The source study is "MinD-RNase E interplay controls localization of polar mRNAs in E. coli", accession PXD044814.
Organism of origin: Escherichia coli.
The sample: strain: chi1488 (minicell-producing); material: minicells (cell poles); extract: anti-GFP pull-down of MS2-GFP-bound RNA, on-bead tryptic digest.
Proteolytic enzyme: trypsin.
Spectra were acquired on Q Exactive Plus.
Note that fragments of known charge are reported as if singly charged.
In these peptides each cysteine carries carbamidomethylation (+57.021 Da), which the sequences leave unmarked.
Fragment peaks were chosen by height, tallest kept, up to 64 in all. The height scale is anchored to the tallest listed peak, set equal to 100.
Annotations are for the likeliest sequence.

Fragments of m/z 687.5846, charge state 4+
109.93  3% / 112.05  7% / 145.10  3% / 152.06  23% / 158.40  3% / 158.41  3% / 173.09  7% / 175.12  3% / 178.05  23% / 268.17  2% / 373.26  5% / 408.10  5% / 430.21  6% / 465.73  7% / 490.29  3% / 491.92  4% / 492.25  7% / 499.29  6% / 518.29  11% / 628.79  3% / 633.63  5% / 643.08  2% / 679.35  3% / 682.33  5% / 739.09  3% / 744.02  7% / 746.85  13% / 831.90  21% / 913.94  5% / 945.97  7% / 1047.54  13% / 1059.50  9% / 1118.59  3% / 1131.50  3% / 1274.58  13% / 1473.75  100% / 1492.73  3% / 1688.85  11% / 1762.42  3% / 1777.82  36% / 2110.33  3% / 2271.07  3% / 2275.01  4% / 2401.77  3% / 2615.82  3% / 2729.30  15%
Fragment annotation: y13+ (1473.75) | y9+ (1047.54) | b11+ (1274.58) | b4+ (518.29) | y15+ (1688.85) | b9+ (1059.50) | y13+++ iso1 (492.25) | b8++ (465.73) | y20+++ (744.02) | b7++ (430.21) | y13+++ (491.92) | a4+ (490.29) | b11-H2O++ (628.79) | y1+ (175.12)
Leading candidate: (-17.03)-QRLHPEDAESQPLTDDRCSVAALR, probability 90%
Modifications: cyclisation to pyroglutamate on the N-terminus; Molecular formula: C113H183N37O41S; Monoisotopic mass: 2746.3093 Da; Explained intensity: 46%; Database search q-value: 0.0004; Source protein: Deoxyguanosinetriphosphate triphosphohydrolase (dgt, P15723); Location: 138-161; Precursor neutral mass: 2746.309 Da; Residues the ladder does not order: Q1-H4, P5-D7, S10-Q11, P12-D15, D16-L23